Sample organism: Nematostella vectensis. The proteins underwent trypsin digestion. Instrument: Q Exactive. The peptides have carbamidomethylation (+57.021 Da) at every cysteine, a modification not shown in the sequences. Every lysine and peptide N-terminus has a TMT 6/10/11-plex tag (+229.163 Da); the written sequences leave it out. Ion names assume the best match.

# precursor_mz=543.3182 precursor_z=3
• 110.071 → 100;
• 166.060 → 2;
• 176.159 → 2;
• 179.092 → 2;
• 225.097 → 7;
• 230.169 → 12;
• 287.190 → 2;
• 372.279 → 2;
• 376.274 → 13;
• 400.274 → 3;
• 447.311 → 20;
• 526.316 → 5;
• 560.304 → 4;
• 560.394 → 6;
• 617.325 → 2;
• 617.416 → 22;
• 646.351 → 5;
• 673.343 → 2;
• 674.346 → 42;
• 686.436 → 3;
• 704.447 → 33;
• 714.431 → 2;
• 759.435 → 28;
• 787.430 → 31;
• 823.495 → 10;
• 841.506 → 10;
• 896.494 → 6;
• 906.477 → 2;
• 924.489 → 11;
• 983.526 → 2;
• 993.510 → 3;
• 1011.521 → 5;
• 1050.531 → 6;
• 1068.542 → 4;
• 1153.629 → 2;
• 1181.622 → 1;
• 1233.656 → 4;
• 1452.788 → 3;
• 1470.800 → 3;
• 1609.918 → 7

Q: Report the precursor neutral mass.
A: 1626.933 Da, calculated as (m/z − 1.00728) × 3.

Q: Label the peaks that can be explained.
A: 376.274 y1 | 447.311 y2 | 560.394 y3 | 617.416 y4 | 704.447 y5 | 841.506 y6 | 287.190 b1 | 400.274 b2 | 560.304 b3 | 617.325 b4 | 674.346 b5 | 787.430 b6 | 924.489 b7 | 1011.521 b8 | 1068.542 b9 | 1181.622 b10 | 686.436 y5-H2O | 823.495 y6-H2O | 906.477 b7-H2O | 993.510 b8-H2O | 1050.531 b9-H2O | 372.279 a2 | 646.351 a5 | 759.435 a6 | 896.494 a7 | 983.526 a8 | 1153.629 a10 | 225.097 int. HS | 110.071 Imm-H | 230.169 intact tag

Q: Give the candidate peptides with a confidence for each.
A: GLCGGIHSGLAK, probability 0.99

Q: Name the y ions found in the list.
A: y1, y2, y3, y4, y5 and y6.

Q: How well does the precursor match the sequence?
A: We calculate m/z 543.3167, so the error is +2.8 ppm.

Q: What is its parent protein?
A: ATP synthase subunit gamma (NEMVEDRAFT_v1g239595, A7RNI6), residues 99 to 110.